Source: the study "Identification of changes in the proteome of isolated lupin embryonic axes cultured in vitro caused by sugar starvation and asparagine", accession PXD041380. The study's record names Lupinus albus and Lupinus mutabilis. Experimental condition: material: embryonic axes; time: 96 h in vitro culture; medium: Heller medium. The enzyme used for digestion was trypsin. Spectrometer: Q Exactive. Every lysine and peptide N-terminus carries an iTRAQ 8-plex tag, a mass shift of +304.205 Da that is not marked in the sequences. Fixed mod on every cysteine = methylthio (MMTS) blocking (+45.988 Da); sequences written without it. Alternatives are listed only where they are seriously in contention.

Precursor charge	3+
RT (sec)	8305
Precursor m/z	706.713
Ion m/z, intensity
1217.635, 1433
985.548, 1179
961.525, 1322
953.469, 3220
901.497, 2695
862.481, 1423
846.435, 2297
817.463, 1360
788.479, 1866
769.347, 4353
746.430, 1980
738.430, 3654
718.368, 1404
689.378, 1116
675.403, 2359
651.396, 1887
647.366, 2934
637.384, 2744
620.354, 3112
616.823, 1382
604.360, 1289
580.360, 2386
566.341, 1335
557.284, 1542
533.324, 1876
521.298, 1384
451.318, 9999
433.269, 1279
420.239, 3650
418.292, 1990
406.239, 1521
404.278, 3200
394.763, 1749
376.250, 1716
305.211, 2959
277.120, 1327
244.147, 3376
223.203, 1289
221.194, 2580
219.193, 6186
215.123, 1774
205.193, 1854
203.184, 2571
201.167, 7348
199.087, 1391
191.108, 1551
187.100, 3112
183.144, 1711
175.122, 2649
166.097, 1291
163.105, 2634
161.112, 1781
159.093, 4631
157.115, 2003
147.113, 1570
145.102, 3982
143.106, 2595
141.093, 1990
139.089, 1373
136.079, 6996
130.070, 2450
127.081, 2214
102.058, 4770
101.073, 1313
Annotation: whole tag at 305.211, b1 at 404.278, y1 at 451.318, y2 at 580.360, b3 at 647.366, y3 at 651.396, y4 at 738.430, b4 at 746.430, b5 at 817.463, y5 at 901.497, b7 at 961.525, b10 at 1217.635
Sequences that fit: {"VQDVASGAGQYSAEK": "high"}
Calculated mass: 2117.1214 Da
Explained intensity: 22%
Backbone bonds with an ion: 10 of 14
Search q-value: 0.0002
Precursor neutral mass: 2117.117 Da